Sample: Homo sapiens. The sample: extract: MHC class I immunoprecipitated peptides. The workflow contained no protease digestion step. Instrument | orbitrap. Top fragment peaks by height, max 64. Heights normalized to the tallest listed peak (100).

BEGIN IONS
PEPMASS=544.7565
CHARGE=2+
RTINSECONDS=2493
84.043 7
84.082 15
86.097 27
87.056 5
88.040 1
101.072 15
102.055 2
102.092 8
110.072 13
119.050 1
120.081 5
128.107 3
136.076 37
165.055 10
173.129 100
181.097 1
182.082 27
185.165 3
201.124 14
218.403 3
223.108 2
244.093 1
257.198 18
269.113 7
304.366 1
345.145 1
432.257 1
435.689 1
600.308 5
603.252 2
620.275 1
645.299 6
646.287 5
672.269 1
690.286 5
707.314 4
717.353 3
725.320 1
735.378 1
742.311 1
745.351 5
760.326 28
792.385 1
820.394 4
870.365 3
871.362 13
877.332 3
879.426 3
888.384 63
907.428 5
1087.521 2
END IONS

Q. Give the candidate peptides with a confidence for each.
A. SLQDRYGSY - 0.99

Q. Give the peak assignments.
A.
84.043 → imm(Q-NH3)
86.097 → imm(L/I)
88.040 → imm(D)
101.072 → imm(Q)
136.076 → imm(Y)
173.129 → a2
182.082 → y1
201.124 → b2
244.093 → internal QD
269.113 → y2
435.689 → y7-H2O²⁺
600.308 → b5
645.299 → y5
742.311 → y6-H2O
760.326 → y6
820.394 → b7
871.362 → y7-NH3
879.426 → a8
888.384 → y7
907.428 → b8

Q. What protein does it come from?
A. ADP-ribosylation factor GTPase-activating protein 2 (ARFGAP2, Q8N6H7), residues 513 to 521.

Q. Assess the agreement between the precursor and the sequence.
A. +4.6 ppm, based on a calculated m/z of 544.7540.

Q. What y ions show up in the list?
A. y1, y2, y5, y6 and y7.